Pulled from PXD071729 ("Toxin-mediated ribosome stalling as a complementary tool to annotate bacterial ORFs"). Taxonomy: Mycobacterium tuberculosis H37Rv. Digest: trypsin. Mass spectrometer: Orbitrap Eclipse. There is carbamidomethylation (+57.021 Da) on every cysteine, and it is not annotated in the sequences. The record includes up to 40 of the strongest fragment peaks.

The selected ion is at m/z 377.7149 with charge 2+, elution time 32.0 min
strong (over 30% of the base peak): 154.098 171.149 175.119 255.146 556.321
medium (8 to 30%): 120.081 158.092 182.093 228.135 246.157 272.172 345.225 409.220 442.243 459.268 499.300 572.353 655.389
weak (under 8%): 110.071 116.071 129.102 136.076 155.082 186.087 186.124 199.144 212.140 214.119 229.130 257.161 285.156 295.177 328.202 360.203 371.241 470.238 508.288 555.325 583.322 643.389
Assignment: [Gln->pyro-Glu]-QALNVAR, probability 99%
Mods: cyclisation to pyroglutamate on the N-terminus | Chemical formula: C32H55N11O10 | Monoisotopic mass: 753.4133 Da | Precursor mass error: +2.5 ppm | Explained intensity: 28% | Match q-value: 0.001 | Protein match: Tryptophan synthase beta chain (trpB, P9WFX9) | Position in protein: 167-173 | Organism: Mycobacterium tuberculosis | Order taken from the database: none
Peak labels:
mz,ion
175.119,y1
246.157,y2
345.225,y3
459.268,y4
572.353,y5
643.389,y6
158.092,y1-NH3
229.130,y2-NH3
328.202,y3-NH3
442.243,y4-NH3
555.325,y5-NH3
155.082,a2
285.156,NVA internal
Probably co-isolated: VVGGAVPR/2 at m/z 377.73, with b2 199.144, y2 272.172, y3 371.241, y5 499.300, y6 556.321, y7 655.389